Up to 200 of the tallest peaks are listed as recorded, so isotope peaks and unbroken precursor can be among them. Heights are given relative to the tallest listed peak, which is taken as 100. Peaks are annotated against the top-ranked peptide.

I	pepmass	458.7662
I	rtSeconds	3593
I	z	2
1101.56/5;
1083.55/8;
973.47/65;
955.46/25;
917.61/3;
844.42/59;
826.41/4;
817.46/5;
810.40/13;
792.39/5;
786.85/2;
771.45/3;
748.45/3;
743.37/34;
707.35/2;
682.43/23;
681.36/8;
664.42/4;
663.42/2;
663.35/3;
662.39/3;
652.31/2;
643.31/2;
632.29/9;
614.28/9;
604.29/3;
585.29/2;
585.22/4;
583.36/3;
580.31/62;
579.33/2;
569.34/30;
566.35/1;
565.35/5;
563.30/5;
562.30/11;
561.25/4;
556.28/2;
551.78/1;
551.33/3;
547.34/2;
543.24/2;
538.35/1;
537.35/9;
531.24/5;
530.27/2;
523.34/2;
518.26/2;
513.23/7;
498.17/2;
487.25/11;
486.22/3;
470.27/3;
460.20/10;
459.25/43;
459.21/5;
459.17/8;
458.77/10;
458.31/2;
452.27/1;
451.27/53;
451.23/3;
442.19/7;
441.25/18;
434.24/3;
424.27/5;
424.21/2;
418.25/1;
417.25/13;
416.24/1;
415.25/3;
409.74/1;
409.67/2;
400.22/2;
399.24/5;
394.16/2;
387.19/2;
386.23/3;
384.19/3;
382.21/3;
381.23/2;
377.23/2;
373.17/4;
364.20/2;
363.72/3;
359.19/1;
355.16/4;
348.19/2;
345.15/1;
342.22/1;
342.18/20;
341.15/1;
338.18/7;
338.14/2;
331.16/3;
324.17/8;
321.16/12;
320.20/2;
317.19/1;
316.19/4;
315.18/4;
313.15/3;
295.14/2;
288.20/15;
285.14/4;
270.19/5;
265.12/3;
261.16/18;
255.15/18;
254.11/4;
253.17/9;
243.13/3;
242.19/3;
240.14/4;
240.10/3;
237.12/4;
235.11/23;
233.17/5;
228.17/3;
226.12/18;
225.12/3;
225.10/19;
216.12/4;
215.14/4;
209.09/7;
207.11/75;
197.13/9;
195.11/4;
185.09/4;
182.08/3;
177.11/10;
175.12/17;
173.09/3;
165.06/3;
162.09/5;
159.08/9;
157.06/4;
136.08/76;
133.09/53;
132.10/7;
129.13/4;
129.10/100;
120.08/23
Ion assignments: [(120.08, "immonium F"), (207.11, "a2"), (235.11, "b2"), (255.15, "y2"), (324.17, "y3-H2O"), (342.18, "y3"), (348.19, "b3"), (415.25, "y7++"), (441.25, "y4"), (452.27, "internal KVSH"), (458.77, "prec++"), (551.33, "y5-H2O"), (569.34, "y5"), (662.39, "b6"), (664.42, "y6-H2O"), (682.43, "y6")]
Leading candidate: SFIKVSHV
Match confidence: confident
Modified residues: none; Formula: C43H69N11O11; Calculated mass: 915.5178 Da; Precursor mass error: +0.0 ppm; Explained intensity: 19%; Bond coverage: 6 of 7; Protein: Inositol polyphosphate 5-phosphatase K (INPP5K, Q9BT40); Residues: 84-91; Observed mass: 915.518 Da

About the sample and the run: The sample analysed here came from Homo sapiens. The sample: material: lung tumor tissue; clinical group: non-small cell lung carcinoma; extract: MHC class I immunoprecipitation (W6/32), eluted peptides. The peptides went into the measurement without being digested by a protease. Acquisition instrument: orbitrap.